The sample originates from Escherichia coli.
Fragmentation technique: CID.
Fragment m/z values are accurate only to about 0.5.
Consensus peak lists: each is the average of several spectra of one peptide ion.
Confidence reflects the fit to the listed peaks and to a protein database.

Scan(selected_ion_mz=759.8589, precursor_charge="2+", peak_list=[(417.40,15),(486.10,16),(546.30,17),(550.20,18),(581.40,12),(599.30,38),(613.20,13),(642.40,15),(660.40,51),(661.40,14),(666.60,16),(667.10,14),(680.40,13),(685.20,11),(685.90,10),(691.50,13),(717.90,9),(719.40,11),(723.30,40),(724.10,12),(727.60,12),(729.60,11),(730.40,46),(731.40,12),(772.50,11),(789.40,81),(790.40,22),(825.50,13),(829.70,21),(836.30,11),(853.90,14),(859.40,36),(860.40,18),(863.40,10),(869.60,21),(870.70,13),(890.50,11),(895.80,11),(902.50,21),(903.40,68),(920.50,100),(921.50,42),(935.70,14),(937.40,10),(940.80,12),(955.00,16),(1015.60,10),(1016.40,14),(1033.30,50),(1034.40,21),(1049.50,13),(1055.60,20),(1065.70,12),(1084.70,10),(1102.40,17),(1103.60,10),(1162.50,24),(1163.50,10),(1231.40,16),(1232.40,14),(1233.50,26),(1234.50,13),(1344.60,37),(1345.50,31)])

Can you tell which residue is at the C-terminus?
Arginine [R].

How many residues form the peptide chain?
Number of residues: 13.

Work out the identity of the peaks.
417.40	y3 +EIR
546.30	y4 +E
660.40	y5 +N
789.40	y6 +E
920.50	y7 +M
1033.30	y8 +L
1162.50	y9 +E
1233.50	y10 +A
667.10	y11++ +V
486.10	b5
599.30	b6 +L
730.40	b7 +M
859.40	b8 +E
1102.40	b10 +NE
1231.40	b11 +E
1344.60	b12 +I
642.40	y5-H2O
661.40	y5 isotope
731.40	b7 isotope
790.40	y6 isotope
860.40	b8 isotope
921.50	y7 isotope
1034.40	y8 isotope
1103.60	b10 isotope
1163.50	y9 isotope
1232.40	b11 isotope
1234.50	y10 isotope
1345.50	b12 isotope

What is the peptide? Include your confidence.
1. DAVAELMENEEIR (99%)

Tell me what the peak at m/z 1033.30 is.
The ion observed at m/z 1033.30 is y8. It represents the last 8 residues (LMENEEIR), charge 1+.

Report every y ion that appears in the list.
y3, y4, y5, y6, y7, y8, y9, y10 and y11.